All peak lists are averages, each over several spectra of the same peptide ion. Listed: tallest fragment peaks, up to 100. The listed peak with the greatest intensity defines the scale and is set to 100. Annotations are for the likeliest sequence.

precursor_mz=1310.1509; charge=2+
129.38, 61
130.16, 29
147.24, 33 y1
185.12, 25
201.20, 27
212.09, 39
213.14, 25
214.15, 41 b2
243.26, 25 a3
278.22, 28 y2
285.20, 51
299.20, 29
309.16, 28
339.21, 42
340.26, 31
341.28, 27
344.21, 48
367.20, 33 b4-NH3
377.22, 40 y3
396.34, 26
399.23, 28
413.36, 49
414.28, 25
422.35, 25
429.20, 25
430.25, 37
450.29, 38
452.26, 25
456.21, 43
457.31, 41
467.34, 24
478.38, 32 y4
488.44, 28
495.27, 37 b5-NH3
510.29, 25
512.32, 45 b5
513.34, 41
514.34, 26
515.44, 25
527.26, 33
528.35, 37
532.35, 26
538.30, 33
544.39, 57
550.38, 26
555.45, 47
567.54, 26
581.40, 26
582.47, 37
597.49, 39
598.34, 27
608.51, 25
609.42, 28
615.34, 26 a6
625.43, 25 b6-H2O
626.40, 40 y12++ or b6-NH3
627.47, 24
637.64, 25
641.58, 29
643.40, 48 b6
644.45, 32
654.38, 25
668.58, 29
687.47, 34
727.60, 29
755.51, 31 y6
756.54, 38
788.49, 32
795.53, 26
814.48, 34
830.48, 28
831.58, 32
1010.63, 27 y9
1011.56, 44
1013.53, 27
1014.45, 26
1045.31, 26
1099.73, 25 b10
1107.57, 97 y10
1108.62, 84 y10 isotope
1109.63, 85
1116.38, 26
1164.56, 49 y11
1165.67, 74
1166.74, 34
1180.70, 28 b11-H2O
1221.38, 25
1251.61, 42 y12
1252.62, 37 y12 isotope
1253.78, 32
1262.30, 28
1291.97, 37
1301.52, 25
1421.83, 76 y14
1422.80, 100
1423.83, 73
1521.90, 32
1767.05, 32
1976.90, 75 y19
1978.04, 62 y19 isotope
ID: VNGLQMPN[+0.9840]PFVIGSGPPGTNYTVMK [medium, 70%] or VNGLQMPNPFVIGSGPPGTN[+0.9840]YTVMK [very low, 20%]
Positional isomers that this scan does not fully resolve.

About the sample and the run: This one is from Zea mays. Ions fragmented via HCD. Low-resolution MS/MS; allow 0.5 m/z on fragment masses.